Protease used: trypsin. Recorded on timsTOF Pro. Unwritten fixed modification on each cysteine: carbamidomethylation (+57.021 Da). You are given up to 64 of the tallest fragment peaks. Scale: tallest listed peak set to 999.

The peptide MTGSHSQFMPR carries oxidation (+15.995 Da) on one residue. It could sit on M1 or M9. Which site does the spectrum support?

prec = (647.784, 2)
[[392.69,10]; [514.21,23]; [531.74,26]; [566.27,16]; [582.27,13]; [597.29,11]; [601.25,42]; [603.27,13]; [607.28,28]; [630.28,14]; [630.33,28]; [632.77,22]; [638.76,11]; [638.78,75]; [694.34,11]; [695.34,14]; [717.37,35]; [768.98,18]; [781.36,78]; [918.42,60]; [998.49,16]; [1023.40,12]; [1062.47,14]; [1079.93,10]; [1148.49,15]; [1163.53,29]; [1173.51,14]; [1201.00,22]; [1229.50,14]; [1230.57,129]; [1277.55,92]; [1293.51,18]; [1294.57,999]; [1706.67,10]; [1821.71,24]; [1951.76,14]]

The fragment evidence, y6 at 781.36, y7 at 918.42 and y10 at 1163.53, agrees with M9 but not with M1. It sits on M9: MTGSHSQFM[Oxidation]PR.

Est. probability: 0.99
Peak assignments: 1294.57 p; 781.36 y6; 638.78 p-H2O 2+; 918.42 y7; 717.37 y6-CH4SO; 1163.53 y10; 630.33 y5-CH4SO; 531.74 y9 2+; 514.21 b5; 566.27 y4; 1062.47 y9; 582.27 y10 2+; 1023.40 b9; 694.34 y5